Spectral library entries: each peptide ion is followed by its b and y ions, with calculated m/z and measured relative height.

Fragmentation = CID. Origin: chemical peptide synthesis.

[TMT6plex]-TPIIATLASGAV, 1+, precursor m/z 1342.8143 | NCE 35
541.355 160 b3
654.439 330 b4
725.476 380 b5
826.524 450 b6
939.608 599 b7
1010.645 999 b8
1012.604 30 y11
1097.677 539 b9
1154.698 280 b10
1225.735 999 b11

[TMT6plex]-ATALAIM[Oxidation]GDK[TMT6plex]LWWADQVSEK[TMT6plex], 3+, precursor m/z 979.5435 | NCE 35
376.276 154 y1
473.292 154 b3
586.376 154 b4
592.350 230 y3
657.413 230 b5
691.419 154 y4
723.923 77 b10 2+
770.497 154 b6
780.465 230 b11 2+
819.477 384 y5
873.505 230 b12 2+
924.525 999 y11 2+
934.504 384 y6
1005.541 230 y7
1010.549 154 y13 2+
1059.577 384 b15 2+
1089.581 230 b9
1123.606 77 b16 2+
1173.140 154 b17 2+
1176.127 77 y16 2+
1191.621 230 y8
1377.700 154 y9

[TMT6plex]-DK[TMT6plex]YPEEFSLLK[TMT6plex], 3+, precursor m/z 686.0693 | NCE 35
345.197 240 b1
351.731 140 b2 2+
376.276 549 y1
433.263 430 b3 2+
481.789 60 b4 2+
489.360 739 y2
546.310 659 b5 2+
596.345 240 y8 2+
602.444 350 y3
610.832 999 b6 2+
689.476 330 y4
702.455 50 b2
727.882 440 b8 2+
784.424 679 b9 2+
836.544 410 y5
840.966 440 b10 2+
856.505 519 y10 2+
865.518 140 b3
965.587 260 y6
1091.614 30 b5
1094.630 30 y7
1191.682 220 y8
1220.656 40 b6
1354.746 40 y9
1367.725 20 b7
1454.757 10 b8
1567.841 10 b9
1680.925 10 b10

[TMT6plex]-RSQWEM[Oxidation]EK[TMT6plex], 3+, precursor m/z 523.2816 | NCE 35
376.276 500 y1
458.746 999 b5 2+
473.303 999 b2
505.318 500 y2